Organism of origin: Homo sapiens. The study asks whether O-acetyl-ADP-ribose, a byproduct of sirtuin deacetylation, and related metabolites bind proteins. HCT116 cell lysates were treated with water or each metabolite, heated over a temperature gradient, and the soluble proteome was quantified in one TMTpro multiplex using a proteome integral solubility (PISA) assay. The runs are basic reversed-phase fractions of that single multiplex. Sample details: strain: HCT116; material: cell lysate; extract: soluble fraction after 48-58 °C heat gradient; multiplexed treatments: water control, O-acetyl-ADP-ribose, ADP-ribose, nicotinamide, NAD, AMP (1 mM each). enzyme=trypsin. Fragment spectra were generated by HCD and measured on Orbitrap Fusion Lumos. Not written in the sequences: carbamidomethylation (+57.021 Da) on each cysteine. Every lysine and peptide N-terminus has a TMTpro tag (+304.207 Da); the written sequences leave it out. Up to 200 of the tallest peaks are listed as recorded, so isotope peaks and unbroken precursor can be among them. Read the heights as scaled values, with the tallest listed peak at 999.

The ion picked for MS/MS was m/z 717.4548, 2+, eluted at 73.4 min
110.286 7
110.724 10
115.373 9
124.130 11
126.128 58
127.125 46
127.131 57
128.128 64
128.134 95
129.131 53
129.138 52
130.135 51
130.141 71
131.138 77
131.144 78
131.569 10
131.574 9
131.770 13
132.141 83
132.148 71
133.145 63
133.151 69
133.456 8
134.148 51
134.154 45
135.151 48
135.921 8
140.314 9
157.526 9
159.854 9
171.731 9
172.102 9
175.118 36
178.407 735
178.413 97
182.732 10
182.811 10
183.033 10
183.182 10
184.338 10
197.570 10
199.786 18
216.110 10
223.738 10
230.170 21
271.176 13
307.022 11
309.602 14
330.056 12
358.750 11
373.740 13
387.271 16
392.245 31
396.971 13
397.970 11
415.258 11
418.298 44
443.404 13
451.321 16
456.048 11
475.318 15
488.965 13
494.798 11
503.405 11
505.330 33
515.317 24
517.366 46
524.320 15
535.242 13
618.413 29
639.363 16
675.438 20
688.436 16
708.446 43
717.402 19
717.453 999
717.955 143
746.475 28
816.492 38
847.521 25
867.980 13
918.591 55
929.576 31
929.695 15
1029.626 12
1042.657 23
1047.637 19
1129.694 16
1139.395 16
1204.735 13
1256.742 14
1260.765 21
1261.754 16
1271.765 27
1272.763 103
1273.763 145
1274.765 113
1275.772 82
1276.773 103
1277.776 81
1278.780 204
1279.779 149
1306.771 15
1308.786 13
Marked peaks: y1 175.118, y3 387.271, y6 688.436, y8 816.492, y9 929.576, y10 1042.657, b1 392.245, b2 505.330, b3 618.413, b4 675.438, b5 746.475, b6 847.521, b8 1047.637, y2-NH3 271.176, b8-H2O 1029.626, precursor-H2O²⁺ 708.446, precursor²⁺ 717.453, reporter ion 126.128, reporter ion 127.125, reporter ion 127.131, reporter ion 128.128, reporter ion 128.134, reporter ion 129.131, reporter ion 129.138, reporter ion 130.135, reporter ion 130.141, reporter ion 131.138, reporter ion 131.144, reporter ion 132.141, reporter ion 132.148, reporter ion 133.145, reporter ion 133.151, reporter ion 134.148, reporter ion 134.154, reporter ion 135.151, precursor²⁺ isotope 717.955
First choice: SLLGATVTVLR [0.99]
PTMs: only the fixed ones
Theoretical neutral mass: 1432.8938 Da
Matched intensity: 50%
Bond coverage: 8 of 10
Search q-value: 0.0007
Source protein: Integrator complex assembly factor BRAT1 (BRAT1, Q6PJG6)
Protein's organism: Homo sapiens
Specificity: one end was not made by the enzyme
Order not fixed by the main ion series: V7-T8, V9-L10